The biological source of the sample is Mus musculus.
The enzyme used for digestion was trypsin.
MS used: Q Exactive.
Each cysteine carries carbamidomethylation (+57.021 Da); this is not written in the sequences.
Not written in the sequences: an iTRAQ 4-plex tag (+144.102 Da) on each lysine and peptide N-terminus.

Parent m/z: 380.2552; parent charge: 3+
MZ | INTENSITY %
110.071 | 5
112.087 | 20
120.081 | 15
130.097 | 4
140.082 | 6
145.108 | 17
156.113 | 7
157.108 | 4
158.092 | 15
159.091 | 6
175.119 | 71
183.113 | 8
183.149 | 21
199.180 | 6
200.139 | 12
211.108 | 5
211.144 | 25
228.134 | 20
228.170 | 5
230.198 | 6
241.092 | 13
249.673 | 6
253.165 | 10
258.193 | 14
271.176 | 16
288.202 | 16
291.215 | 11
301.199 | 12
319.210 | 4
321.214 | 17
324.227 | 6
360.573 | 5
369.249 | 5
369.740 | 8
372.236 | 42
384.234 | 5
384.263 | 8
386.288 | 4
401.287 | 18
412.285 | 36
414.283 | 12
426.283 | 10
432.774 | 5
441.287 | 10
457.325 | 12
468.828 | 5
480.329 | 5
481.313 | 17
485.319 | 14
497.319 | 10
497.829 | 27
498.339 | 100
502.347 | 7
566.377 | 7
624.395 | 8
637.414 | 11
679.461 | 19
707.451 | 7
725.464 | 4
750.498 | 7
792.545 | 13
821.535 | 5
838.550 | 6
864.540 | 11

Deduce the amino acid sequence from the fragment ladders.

Taking the precursor at m/z 380.2552 with its charge of 3+, we get a neutral mass of 1137.744 Da.

Start at 19.018 (water plus a proton) and follow the y series from the C-terminus:
y1 175.119: +156.101 = R
y2 288.202: +113.083 = L/I
y3 401.287: +113.085 = L/I
y4 498.339: +97.052 = P
From the final y ion to the full peptide (MH+): 640.41 = residues not identified by this step

b series read N-terminus first; origin at a proton (1.007):
b1 258.193: +257.186 = L/I with the terminal +144.10
b2 372.236: +114.043 = N
b3 485.319: +113.083 = L/I

From b 485.319, y 498.339 and the neutral mass: 156.10 = R

The assignment is LNIRPLLR, and calculation gives its mass as 1137.747 Da. The mass differences alone cannot distinguish L from I.

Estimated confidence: 99%
What each peak is:
ion	m/z
immonium R-NH3	112.09
whole tag	145.11
y_1-H2O	157.11
y_1-NH3	158.09
y_1	175.12
int. PL-CO	183.15
int. NI-CO	200.14
int. PL	211.14
int. NI	228.13
a_1	230.20
y_4^2+	249.67
b_1	258.19
y_2-NH3	271.18
y_2	288.20
y_5-NH3^2+	319.21
b_4^2+	321.21
int. PLL	324.23
b_5^2+	369.74
b_2	372.24
int. NIR	384.23
y_6^2+	384.26
y_3	401.29
b_6^2+	426.28
y_7-NH3^2+	432.77
y_7^2+	441.29
a_3	457.33
y_4-H2O	480.33
y_4-NH3	481.31
b_3	485.32
y_4	498.34
b_4-NH3	624.40
y_5-NH3	637.41
y_6-NH3	750.50
y_7-NH3	864.54